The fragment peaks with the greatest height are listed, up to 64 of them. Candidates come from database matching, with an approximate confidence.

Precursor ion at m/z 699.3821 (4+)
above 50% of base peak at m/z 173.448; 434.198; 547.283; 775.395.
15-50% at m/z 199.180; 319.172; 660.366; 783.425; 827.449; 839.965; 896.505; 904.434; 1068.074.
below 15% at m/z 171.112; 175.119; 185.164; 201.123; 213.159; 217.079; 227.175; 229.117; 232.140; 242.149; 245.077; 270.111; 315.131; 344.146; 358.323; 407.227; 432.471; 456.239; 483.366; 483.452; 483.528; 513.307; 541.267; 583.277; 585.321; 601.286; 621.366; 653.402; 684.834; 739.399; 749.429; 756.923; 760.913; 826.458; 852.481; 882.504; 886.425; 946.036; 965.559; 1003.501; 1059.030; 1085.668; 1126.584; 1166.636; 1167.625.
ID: IIKDLDEPLEGKDVLIVEDIIDSGR (99%)
Molecular formula: C123H208N30O43 | Calculated monoisotopic mass: 2793.5012 Da | Mass error: -0.7 ppm | Matched intensity: 67% | Bonds covered: 14 of 24 | Source protein: Hypoxanthine phosphoribosyltransferase (hpt, C0DBI6) | Protein positions: 87-111 | Observed mass: 2793.499 Da | Stretches of unproven order: K3-E7, P8-E10, G11-V14
Marked peaks: y1 = 175.119 | VL-CO internal = 185.164 | a2 = 199.180 | DL-CO internal = 201.123 | VL internal = 213.159 | b2 = 227.175 | DL internal = 229.117 | y2 = 232.140 | DE internal = 245.077 | y3 = 319.172 | DLD internal = 344.146 | y4 = 434.198 | y5 = 547.283 | y6 = 660.366 | y7 = 775.395 | b14++ = 783.425 | b7 = 827.449 | b15++ = 839.965 | y8-H2O = 886.425 | b16++ = 896.505 | y8 = 904.434 | b17++ = 946.036 | y9 = 1003.501 | b19++ = 1068.074 | b10 = 1166.636

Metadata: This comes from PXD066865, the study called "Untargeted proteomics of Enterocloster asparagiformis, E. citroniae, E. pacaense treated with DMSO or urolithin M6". The digest was prepared with trypsin. MS/MS acquired on Orbitrap Fusion.